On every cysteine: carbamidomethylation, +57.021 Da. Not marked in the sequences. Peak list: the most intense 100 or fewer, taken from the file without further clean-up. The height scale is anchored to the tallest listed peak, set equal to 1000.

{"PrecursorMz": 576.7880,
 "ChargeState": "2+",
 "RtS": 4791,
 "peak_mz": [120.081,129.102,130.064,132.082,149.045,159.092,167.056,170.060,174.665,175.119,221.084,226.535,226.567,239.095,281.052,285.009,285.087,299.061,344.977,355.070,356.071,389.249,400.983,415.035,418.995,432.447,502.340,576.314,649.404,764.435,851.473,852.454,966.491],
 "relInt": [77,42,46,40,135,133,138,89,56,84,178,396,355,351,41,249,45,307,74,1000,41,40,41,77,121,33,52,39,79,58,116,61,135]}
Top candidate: WDSDFLTLR (prob. 0.99)
Chemical formula: C53H77N13O16
Theoretical neutral mass: 1151.5611 Da
Error: +0.3 ppm
Explained intensity: 16%
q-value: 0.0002
Neutral mass: 1151.561 Da
Ions assigned:
m/z 120.08: Imm-F
m/z 159.09: Imm-W
m/z 175.12: y1
m/z 389.25: y3
m/z 502.34: y4
m/z 649.40: y5
m/z 764.44: y6
m/z 851.47: y7
m/z 966.49: y8

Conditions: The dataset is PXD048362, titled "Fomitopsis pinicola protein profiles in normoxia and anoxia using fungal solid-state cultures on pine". The sample originates from Fomitopsis pinicola. Proteins were cut into peptides with trypsin. Instrument of acquisition: Orbitrap Exploris 480.